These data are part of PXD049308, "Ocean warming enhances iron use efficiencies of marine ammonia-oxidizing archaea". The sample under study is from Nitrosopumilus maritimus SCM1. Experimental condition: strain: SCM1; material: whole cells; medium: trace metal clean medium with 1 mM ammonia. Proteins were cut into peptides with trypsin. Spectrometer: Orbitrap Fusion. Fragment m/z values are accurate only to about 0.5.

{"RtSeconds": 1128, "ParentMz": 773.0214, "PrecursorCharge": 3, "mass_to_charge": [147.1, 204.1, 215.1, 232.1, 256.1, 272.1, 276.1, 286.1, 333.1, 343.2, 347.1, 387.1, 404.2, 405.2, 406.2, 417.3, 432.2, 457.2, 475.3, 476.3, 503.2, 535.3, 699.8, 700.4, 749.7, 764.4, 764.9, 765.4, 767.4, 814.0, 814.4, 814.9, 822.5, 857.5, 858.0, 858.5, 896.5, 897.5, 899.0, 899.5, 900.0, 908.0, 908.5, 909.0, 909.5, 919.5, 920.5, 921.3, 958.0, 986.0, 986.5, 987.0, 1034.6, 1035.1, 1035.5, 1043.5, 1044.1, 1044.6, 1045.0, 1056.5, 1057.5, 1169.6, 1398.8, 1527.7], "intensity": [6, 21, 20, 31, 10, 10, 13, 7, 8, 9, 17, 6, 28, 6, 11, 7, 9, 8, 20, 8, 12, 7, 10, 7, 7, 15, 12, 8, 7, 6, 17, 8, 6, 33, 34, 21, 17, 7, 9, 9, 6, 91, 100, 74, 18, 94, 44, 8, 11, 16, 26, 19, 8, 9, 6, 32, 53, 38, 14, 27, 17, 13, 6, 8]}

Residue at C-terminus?
Lysine (K).

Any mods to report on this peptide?
Modified: yes (carbamidomethylation on C2 and carbamidomethylation on C19).

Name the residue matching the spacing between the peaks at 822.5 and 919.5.
Observed difference: 97.0. Matching residue: proline (P). Residue mass: 97.1.

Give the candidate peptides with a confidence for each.
AC[+57.0215]DGVTSVETQLHPTGEEC[+57.0215]VK (prob. 99%)

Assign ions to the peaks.
  147.1 y1
  204.1 a2 or y3++
  232.1 b2
  347.1 b3
  404.2 b4
  405.2 b4 iso1
  406.2 y3
  475.3 a5
  503.2 b5
  535.3 y4
  699.8 b13++ or y12++
  749.7 y20+++
  764.4 y13++
  767.4 precursor-H2O+++
  814.0 y14++
  822.5 y7
  857.5 y15++
  899.0 y16-H2O++
  908.0 y16++
  919.5 y8
  920.5 y8 iso1
  986.0 y18++
  1034.6 y19-H2O++
  1043.5 y19++
  1056.5 y9
  1057.5 y9 iso1
  1169.6 y10
  1527.7 y13

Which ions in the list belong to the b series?
b2, b3, b4 and b5.

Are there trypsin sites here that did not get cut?
None.

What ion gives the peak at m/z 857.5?
The peak at m/z 857.5 belongs to y15++, i.e. the last 15 residues (SVETQLHPTGEECVK), charge 2+.

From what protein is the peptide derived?
Uncharacterized protein (Nmar_1061, A9A4H9), residues 193 to 213.